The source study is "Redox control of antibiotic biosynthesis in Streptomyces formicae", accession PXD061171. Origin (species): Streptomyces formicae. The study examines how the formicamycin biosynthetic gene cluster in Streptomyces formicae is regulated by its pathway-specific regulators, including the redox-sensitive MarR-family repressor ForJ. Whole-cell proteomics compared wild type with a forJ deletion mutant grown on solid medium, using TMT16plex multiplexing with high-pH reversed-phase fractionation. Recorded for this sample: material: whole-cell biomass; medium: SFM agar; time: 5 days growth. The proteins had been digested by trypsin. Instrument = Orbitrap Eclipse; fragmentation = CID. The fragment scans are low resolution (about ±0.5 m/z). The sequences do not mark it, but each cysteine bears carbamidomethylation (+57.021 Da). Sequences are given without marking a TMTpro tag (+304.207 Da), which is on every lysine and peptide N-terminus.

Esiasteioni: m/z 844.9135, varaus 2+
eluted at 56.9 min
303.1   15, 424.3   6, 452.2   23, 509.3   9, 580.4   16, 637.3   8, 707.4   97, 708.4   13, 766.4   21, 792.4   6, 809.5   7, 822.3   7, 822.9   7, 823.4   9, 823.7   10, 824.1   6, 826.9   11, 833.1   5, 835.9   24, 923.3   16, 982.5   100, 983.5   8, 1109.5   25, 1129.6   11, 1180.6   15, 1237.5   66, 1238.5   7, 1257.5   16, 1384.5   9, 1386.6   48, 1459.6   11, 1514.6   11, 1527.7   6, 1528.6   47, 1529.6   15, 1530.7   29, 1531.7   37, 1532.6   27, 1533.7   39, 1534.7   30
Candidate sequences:
* FGAGETDFQEQR, 99%
Mods: only the fixed ones
Chemical formula: C67[13C]7H110N18[15N]2O25
Precursor mass error: -0.1 ppm
Intensity explained: 64%
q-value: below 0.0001
Protein: FMN hydrolase, 5-Amino-6-(5'-phosphoribitylamino)uracil phosphatase (KY5_5726, A0A291QGY6)
Measured neutral mass: 1687.812 Da
Interpreted peaks:
303.1 → y2 +QR
707.4 → y5 +FQE
822.3 → y6 +D
923.3 → y7 +T
1109.5 → y9 +GE
1180.6 → y10 +A
1237.5 → y11 +G
452.2 → b1 +F
509.3 → b2 +G
580.4 → b3 +A
637.3 → b4 +G
766.4 → b5 +E
982.5 → b7 +TD
1129.6 → b8 +F
1257.5 → b9 +Q
1386.6 → b10 +E
1514.6 → b11 +Q
424.3 → a1
835.9 → p-H2O 2+
708.4 → y5 isotope
983.5 → b7 isotope
1238.5 → y11 isotope